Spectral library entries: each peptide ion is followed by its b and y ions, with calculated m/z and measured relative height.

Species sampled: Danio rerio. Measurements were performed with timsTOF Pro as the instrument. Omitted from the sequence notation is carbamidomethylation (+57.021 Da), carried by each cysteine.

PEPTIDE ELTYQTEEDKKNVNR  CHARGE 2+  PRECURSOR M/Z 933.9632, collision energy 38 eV
289.162,250 [y_2];
344.182,416 [b_3];
388.230,812 [y_3];
502.273,541 [y_4];
507.245,583 [b_4];
635.304,437 [b_5];
758.463,999 [y_6];
1002.533,895 [y_8]

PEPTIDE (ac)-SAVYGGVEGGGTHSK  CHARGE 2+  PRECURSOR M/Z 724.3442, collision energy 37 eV
201.087,300 [b_2];
300.155,981 [b_3];
371.204,372 [y_3];
463.219,430 [b_4];
472.251,229 [y_4];
520.240,197 [b_5];
529.273,282 [y_5];
577.262,367 [b_6];
586.294,367 [y_6];
643.316,999 [y_7];
676.330,130 [b_7];
772.358,354 [y_8];
862.394,81 [b_9];
871.427,161 [y_9];
928.448,193 [y_10];
985.470,475 [y_11];
1148.533,287 [y_12]

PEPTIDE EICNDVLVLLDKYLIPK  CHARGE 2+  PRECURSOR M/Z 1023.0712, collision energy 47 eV
357.250,761 [y_3];
632.234,999 [b_5];
731.303,619 [b_6];
761.492,262 [y_6];
844.387,262 [b_7];
989.603,428 [y_8];
1056.539,500 [b_9];
1102.687,785 [y_9]

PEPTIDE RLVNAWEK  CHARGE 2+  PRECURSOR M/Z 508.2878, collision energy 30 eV
276.155,105 [y_2];
369.261,118 [b_3];
462.235,78 [y_3];
483.304,65 [b_4];
533.272,88 [y_4];
554.341,999 [b_5];
647.315,31 [y_5];
740.420,199 [b_6];
746.383,26 [y_6];
859.467,19 [y_7];
869.463,87 [b_7]

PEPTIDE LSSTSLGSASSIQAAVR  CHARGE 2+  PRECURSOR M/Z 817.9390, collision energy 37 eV
274.187,760 [y_2];
288.155,394 [b_3];
345.224,802 [y_3];
389.203,676 [b_4];
416.262,774 [y_4];
476.235,619 [b_5];
544.320,915 [y_5];
589.319,267 [b_6];
646.341,295 [b_7];
657.404,310 [y_6];
733.373,127 [b_8];
744.436,324 [y_7];
804.410,127 [b_9];
831.468,999 [y_8];
891.442,422 [b_10];
902.505,295 [y_9];
989.537,295 [y_10];
1046.559,267 [y_11];
1159.643,535 [y_12]

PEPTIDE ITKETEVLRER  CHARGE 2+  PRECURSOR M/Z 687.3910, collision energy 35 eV
343.234,999 [b_3];
460.263,581 [y_3];
472.277,349 [b_4];
573.347,813 [y_4];
702.367,976 [b_6];
902.505,790 [y_7];
1199.663,465 [b_10]

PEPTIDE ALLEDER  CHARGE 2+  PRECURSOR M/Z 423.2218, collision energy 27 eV
304.162,680 [y_2];
419.188,290 [y_3];
548.231,314 [y_4];
661.315,999 [y_5];
671.325,214 [b_6];
774.399,185 [y_6]

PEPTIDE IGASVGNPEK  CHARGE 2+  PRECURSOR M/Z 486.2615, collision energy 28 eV
276.155,394 [y_2];
329.182,412 [b_4];
373.208,999 [y_3];
428.250,279 [b_5];
487.251,139 [y_4];
544.273,920 [y_5];
599.315,73 [b_7];
643.341,515 [y_6];
730.373,902 [y_7];
801.410,254 [y_8];
858.432,363 [y_9]

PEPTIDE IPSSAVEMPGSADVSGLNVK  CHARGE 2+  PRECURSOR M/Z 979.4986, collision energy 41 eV
246.181,403 [y_2];
360.224,641 [y_3];
385.208,716 [b_4];
456.245,745 [b_5];
473.308,910 [y_4];
530.330,939 [y_5];
555.314,716 [b_6];
617.362,477 [y_6];
684.356,611 [b_7];
716.430,552 [y_7];
815.397,999 [b_8];
831.457,403 [y_8];
912.450,597 [b_9];
1046.548,492 [y_11];
1143.600,567 [y_12];
1242.567,492 [b_13];
1274.641,358 [y_13];
1485.689,134 [b_16]

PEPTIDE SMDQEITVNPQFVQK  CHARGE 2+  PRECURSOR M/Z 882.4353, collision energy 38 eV
275.171,409 [y_2];
334.107,409 [b_3];
374.240,621 [y_3];
462.165,393 [b_4];
521.308,362 [y_4];
591.208,684 [b_5];
649.367,252 [y_5];
704.292,220 [b_6];
746.420,999 [y_6];
805.340,165 [b_7];
860.462,464 [y_7];
904.408,165 [b_8];
959.531,747 [y_8];
1018.451,346 [b_9];
1060.579,417 [y_9];
1173.663,150 [y_10];
1302.705,71 [y_11]

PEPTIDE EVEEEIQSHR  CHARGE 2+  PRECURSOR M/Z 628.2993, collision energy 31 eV
229.118,183 [b_2];
312.178,232 [y_2];
358.161,661 [b_3];
399.210,204 [y_3];
487.203,520 [b_4];
527.268,999 [y_4];
616.246,169 [b_5];
640.353,225 [y_5];
729.330,190 [b_6];
769.395,387 [y_6];
898.438,70 [y_7];
1027.480,127 [y_8]